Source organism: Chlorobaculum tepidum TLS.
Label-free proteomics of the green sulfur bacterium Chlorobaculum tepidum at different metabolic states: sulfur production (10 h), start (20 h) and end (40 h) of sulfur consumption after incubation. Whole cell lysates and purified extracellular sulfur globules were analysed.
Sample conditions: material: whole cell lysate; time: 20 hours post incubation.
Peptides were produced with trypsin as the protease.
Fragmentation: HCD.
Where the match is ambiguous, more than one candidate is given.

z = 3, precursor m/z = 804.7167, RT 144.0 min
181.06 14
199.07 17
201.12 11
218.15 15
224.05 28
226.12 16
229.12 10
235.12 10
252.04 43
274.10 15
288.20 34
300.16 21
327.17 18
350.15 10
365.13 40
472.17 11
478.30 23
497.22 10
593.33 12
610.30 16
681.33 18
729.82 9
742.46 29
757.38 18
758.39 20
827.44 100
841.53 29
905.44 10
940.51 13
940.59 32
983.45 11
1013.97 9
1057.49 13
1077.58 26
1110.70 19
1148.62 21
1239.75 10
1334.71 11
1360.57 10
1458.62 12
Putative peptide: AVESTDGMTADWAHLPHDFLAK, high, 90%
Elemental formula: C107H158N28O34S
Monoisotopic mass: 2411.1216 Da
Matched intensity: 40%
Bond coverage: 9 of 21
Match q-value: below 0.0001
Residues the ladder does not order: A1-E3, S4-D6, G7-D11, H14-L15, P16-H17, F19-L20, A21-K22
Fragment annotation: 827.44 -> y7+ | 1077.58 -> y9+ | 478.30 -> y4+ | 1148.62 -> y10+ | 300.16 -> b3+ | 681.33 -> int(PHDFLA) | 610.30 -> int(PHDFL) | 274.10 -> int(TDG) | 218.15 -> y2+ | 593.33 -> y5+ | 1334.71 -> y11+ | 201.12 -> y2-NH3+ | 497.22 -> int(PHDF) | 905.44 -> y16++ | 350.15 -> int(PHD)